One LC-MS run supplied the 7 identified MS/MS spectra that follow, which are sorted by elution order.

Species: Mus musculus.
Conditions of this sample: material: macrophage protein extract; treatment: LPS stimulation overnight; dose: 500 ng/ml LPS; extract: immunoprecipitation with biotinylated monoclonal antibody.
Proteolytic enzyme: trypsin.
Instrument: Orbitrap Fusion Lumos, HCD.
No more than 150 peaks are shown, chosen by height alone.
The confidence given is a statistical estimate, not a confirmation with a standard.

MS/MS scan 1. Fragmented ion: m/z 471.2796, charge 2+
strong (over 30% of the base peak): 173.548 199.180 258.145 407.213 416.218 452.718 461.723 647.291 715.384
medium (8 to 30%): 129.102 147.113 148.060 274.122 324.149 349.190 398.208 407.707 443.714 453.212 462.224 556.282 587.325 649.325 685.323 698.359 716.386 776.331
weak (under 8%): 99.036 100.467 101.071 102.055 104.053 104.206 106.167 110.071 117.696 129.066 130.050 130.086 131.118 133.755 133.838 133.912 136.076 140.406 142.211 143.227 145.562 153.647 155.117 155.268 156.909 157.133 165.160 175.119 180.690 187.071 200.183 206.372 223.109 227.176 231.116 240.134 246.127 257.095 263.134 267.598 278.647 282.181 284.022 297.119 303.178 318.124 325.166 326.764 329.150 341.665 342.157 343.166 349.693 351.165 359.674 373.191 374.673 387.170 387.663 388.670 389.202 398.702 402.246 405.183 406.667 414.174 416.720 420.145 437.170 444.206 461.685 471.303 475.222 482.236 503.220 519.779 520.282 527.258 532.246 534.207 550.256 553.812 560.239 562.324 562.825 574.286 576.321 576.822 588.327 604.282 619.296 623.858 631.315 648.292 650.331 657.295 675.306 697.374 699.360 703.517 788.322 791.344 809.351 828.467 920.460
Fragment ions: 101.071 [immonium Q], 175.119 [y1], 199.180 [a2], 200.183 [a2 isotope], 227.176 [b2], 303.178 [y2], 402.246 [y3], 587.325 [y5], 588.327 [y5 isotope], 698.359 [y6-NH3], 699.360 [y6-NH3 isotope], 715.384 [y6], 716.386 [y6 isotope], 828.467 [y7]
Possible peptides:
* LIQGQVQR, very likely
Mods: none
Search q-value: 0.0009

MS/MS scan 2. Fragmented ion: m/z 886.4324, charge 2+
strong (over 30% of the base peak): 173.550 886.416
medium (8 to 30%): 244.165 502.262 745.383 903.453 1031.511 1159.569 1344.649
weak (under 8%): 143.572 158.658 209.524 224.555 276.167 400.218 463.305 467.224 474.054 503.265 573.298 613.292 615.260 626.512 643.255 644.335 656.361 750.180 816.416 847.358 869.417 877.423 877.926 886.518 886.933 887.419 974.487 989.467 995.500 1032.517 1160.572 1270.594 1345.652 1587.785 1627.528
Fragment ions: 276.167 [y2], 467.224 [b6-H2O], 502.262 [y4], 503.265 [y4 isotope], 573.298 [y5], 613.292 [b7], 644.335 [y6], 745.383 [y7], 816.416 [y8], 869.417 [b10], 877.423 [p-H2O 2+], 877.926 [p-H2O 2+ isotope], 903.453 [y9], 974.487 [y10], 1031.511 [y11], 1032.517 [y11 isotope], 1159.569 [y12], 1160.572 [y12 isotope], 1270.594 [b15], 1344.649 [y14], 1345.652 [y14 isotope]
Possible peptides:
* AGEGLGQQGASATAAPETR, near certain
Mods: none
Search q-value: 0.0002
Protein's organism: Mus musculus

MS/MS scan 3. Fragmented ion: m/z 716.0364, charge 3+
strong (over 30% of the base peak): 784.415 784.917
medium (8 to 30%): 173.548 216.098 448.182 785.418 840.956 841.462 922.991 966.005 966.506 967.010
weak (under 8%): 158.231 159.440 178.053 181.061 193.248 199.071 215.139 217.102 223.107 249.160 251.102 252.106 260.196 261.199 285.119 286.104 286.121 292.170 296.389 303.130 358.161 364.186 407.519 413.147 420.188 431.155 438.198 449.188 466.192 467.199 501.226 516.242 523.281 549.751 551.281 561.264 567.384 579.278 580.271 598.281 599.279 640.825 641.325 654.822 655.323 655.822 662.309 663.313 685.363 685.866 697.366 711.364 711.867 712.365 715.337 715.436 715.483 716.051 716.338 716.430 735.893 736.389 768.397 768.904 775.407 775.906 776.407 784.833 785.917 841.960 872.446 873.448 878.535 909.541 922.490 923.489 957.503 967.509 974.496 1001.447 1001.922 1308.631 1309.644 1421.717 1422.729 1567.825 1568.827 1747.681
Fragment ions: 199.071 [b2-NH3], 216.098 [b2], 217.102 [b2 isotope], 223.107 [int(SY-CO)], 251.102 [int(SY)], 252.106 [int(SY) isotope], 260.196 [y2], 285.119 [b3-H2O], 286.104 [b3-NH3], 286.121 [b3-H2O isotope], 303.130 [b3], 364.186 [int(SYI)], 438.198 [a4], 448.182 [b4-H2O], 449.188 [b4-H2O isotope], 466.192 [b4], 467.199 [b4 isotope], 501.226 [int(C[Carbamidomethyl]RPS)], 551.281 [a5], 561.264 [b5-H2O], 567.384 [y5], 579.278 [b5], 685.363 [y13 2+], 685.866 [y13 2+ isotope], 735.893 [y14 2+], 736.389 [y14 2+ isotope], 775.407 [y15-H2O 2+], 775.906 [y15-H2O 2+ isotope], 776.407 [y15-H2O 2+ 2nd isotope], 784.415 [y15 2+], 784.917 [y15 2+ isotope], 785.418 [y15 2+ 2nd isotope], 785.917 [y15 2+ 3rd isotope], 840.956 [y16 2+], 841.462 [y16 2+ isotope], 841.960 [y16 2+ 2nd isotope], 909.541 [y9], 922.490 [y17 2+], 922.991 [y17 2+ isotope], 923.489 [y17 2+ 2nd isotope], 966.005 [y18 2+], 966.506 [y18 2+ isotope], 967.010 [y18 2+ 2nd isotope], 967.509 [y18 2+ 3rd isotope], 1567.825 [y15], 1568.827 [y15 isotope]
Possible peptides:
* SQSYIPTSGC[Carbamidomethyl]RPSTGPPLIK, very likely
Mods: carbamidomethylation on C10
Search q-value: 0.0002
Protein's organism: Mus musculus

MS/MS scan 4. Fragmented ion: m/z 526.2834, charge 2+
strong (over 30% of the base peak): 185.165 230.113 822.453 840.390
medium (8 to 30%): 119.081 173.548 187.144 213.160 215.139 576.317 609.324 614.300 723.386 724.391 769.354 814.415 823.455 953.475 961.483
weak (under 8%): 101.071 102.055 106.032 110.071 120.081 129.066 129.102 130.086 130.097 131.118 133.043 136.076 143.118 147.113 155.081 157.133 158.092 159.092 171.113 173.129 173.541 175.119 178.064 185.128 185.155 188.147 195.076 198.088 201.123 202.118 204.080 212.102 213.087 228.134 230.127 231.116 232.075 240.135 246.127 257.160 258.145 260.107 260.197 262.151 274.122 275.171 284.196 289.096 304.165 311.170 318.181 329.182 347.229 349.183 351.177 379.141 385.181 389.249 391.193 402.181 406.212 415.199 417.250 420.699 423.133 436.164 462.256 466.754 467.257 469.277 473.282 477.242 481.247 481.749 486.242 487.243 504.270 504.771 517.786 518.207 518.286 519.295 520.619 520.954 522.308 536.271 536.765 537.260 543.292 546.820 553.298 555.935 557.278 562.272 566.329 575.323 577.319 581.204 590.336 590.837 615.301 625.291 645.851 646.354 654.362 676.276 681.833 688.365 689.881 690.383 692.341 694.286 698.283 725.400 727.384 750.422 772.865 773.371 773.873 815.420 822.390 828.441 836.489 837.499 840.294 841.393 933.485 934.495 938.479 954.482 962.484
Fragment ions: 101.071 [immonium Q], 120.081 [immonium F], 129.102 [y1-H2O], 130.086 [y1-NH3], 147.113 [y1], 202.118 [a2], 212.102 [b2-H2O], 213.087 [b2-NH3], 230.113 [b2], 231.116 [b2 isotope], 257.160 [y2-H2O], 258.145 [y2-NH3], 275.171 [y2], 304.165 [int(VFG)], 311.170 [b3-H2O], 318.181 [int(FGL)], 329.182 [b3], 406.212 [y3], 417.250 [int(VFGL)], 576.317 [y5], 577.319 [y5 isotope], 723.386 [y6], 724.391 [y6 isotope], 725.400 [y6 2nd isotope], 822.453 [y7], 823.455 [y7 isotope], 933.485 [y8-NH3], 934.495 [y8-NH3 isotope]
Possible peptides:
* TQVFGLMQK, near certain
Mods: none
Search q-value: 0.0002
Likely also present: VIAC[Carbamidomethyl]FDSLK [z=2] - 213.160 [b2], 260.197 [y2], 284.196 [b3], 347.229 [y3], 462.256 [y4], 609.324 [y5], 769.354 [y6], 840.390 [y7], 953.475 [y8]

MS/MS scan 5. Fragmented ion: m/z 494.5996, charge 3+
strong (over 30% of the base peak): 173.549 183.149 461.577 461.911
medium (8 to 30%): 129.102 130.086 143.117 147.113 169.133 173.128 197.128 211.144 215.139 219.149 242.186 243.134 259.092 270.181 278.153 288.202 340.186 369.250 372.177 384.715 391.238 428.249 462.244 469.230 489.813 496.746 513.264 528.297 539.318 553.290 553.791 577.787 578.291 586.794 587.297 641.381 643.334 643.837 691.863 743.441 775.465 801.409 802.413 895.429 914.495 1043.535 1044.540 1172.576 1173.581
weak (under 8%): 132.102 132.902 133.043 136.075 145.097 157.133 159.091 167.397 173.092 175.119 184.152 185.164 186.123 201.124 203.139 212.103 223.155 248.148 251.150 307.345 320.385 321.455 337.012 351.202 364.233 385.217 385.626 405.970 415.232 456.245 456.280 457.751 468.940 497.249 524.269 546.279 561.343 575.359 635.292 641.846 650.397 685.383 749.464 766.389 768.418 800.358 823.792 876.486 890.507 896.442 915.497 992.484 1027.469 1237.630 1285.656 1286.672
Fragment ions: 129.102 [y1-H2O], 130.086 [y1-NH3], 133.043 [immonium C(cam)], 147.113 [y1], 169.133 [a2], 197.128 [b2], 278.153 [y2], 340.186 [int(PLE)], 364.233 [int(LHI)], 372.177 [int(LEE)], 391.238 [y3], 457.751 [y7 2+], 461.577 [y11 3+], 461.911 [y11 3+ isotope], 462.244 [y11 3+ 2nd isotope], 469.230 [int(PLEE)], 513.264 [y8-H2O 2+], 524.269 [int(LC[Carbamidomethyl]LH)], 528.297 [y4], 546.279 [b9 2+], 577.787 [y9-H2O 2+], 578.291 [y9-H2O 2+ isotope], 586.794 [y9 2+], 587.297 [y9 2+ isotope], 641.381 [y5], 643.334 [y10 2+], 643.837 [y10 2+ isotope], 691.863 [y11 2+], 801.409 [y6], 802.413 [y6 isotope], 914.495 [y7], 915.497 [y7 isotope], 1043.535 [y8], 1044.540 [y8 isotope], 1172.576 [y9], 1173.581 [y9 isotope], 1285.656 [y10]
Possible peptides:
* VPLEELC[Carbamidomethyl]LHIMK, near certain
Mods: carbamidomethylation on C7
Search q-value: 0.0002
Protein's organism: Mus musculus

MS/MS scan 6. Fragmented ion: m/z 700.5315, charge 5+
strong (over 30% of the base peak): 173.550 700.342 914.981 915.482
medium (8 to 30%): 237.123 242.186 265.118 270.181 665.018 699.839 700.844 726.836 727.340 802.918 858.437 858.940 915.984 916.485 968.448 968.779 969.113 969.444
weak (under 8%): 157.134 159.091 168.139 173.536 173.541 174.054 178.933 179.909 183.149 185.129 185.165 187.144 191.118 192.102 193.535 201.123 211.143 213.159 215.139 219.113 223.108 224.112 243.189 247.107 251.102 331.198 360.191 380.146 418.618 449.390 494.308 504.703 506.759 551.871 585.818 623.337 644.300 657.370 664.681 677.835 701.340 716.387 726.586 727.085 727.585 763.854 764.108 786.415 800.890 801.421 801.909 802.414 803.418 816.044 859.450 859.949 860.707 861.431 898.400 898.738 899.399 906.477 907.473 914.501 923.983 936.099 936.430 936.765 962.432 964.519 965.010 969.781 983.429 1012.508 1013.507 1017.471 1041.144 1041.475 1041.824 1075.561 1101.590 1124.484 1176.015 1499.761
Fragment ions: 237.123 [a2], 242.186 [y2-H2O], 243.189 [y2-H2O isotope], 247.107 [b2-H2O], 265.118 [b2], 360.191 [b3-H2O], 494.308 [y4], 506.759 [y8 2+], 657.370 [y5], 786.415 [y6], 860.707 [y20 3+], 898.400 [y21 3+], 898.738 [y21 3+ isotope], 936.099 [y22 3+], 936.430 [y22 3+ isotope], 936.765 [y22 3+ 2nd isotope], 968.448 [y23 3+], 968.779 [y23 3+ isotope], 969.113 [y23 3+ 2nd isotope], 969.444 [y23 3+ 3rd isotope], 983.429 [y15 2+], 1012.508 [y8], 1013.507 [y8 isotope], 1017.471 [y24 3+], 1041.144 [y25 3+], 1041.475 [y25 3+ isotope]
Possible peptides:
* YTIAFPLIC[Carbamidomethyl]AHFVHC[Carbamidomethyl]VHEMC[Carbamidomethyl]PEEYPHLK, very likely
Mods: carbamidomethylation on C9, carbamidomethylation on C15 and carbamidomethylation on C20
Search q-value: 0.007
Protein's organism: Mus musculus

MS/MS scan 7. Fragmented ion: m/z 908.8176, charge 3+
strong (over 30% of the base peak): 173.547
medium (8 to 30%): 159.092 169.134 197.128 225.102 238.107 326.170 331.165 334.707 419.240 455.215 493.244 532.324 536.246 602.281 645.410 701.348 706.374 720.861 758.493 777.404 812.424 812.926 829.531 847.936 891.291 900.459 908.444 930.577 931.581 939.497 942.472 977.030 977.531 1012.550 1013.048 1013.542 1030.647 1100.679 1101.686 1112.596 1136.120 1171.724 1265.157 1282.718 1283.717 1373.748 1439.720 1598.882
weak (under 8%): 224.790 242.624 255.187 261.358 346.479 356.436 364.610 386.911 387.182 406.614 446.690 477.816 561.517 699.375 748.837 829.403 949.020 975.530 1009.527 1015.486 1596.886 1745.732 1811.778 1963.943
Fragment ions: 159.092 [immonium W], 169.134 [a2], 197.128 [b2], 326.170 [b3], 455.215 [b4], 602.281 [b5], 701.348 [b6], 706.374 [y6], 829.403 [b8], 900.459 [y8], 977.030 [y19 2+], 977.531 [y19 2+ isotope], 1012.550 [y20 2+], 1013.048 [y20 2+ isotope], 1013.542 [y9], 1015.486 [b9], 1112.596 [y10], 1282.718 [y12], 1283.717 [y12 isotope], 1596.886 [y16]
Possible peptides:
* PVEEFVAGWISGAVGLVLGHPFDTVK, near certain
Mods: none
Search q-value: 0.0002
Protein's organism: Mus musculus